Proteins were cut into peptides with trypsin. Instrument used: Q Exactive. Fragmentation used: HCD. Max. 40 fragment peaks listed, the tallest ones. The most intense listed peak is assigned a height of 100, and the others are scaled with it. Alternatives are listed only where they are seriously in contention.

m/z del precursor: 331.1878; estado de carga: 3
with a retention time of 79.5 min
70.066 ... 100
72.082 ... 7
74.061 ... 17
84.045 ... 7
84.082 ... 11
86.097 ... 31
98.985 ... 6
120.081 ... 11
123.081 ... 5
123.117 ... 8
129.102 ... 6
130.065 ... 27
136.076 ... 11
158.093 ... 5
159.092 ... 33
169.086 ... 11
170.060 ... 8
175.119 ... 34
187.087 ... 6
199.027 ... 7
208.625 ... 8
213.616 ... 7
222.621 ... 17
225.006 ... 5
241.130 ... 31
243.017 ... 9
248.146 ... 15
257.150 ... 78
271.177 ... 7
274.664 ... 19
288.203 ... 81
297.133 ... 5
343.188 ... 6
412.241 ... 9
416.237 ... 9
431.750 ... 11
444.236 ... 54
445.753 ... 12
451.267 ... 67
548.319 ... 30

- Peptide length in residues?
  7 residues.

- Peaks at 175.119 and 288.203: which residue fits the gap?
  Gap 113.084: leucine or isoleucine (L/I), residue mass 113.084.

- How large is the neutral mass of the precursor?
  990.542 Da, which is the difference m/z − 1.00728 multiplied by 3.

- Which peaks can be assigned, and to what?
  m/z 70.07: imm(P)
m/z 288.20: y2
m/z 451.27: y3
m/z 444.24: b3
m/z 175.12: y1
m/z 159.09: imm(W)
m/z 241.13: b2-NH3
m/z 86.10: imm(L/I)
m/z 548.32: y4
m/z 274.66: y4^2
m/z 74.06: a1
m/z 222.62: b3^2
m/z 445.75: y6^2
m/z 136.08: imm(Y)
m/z 416.24: a3
m/z 213.62: b3-H2O^2
m/z 271.18: y2-NH3
m/z 343.19: int RW
m/z 158.09: y1-NH3

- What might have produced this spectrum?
  TRWPYLR (confidence 0.98)

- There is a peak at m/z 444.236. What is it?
  Assignment for m/z 444.236: b3, i.e. the first 3 residues (TRW), charge 1+.

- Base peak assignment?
  The signal at m/z 70.066 corresponds to imm(P), namely the immonium ion of proline.

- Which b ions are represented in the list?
  b3.

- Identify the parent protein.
  5'-3' exoribonuclease 1 (XRN1, P22147), residues 796 to 802.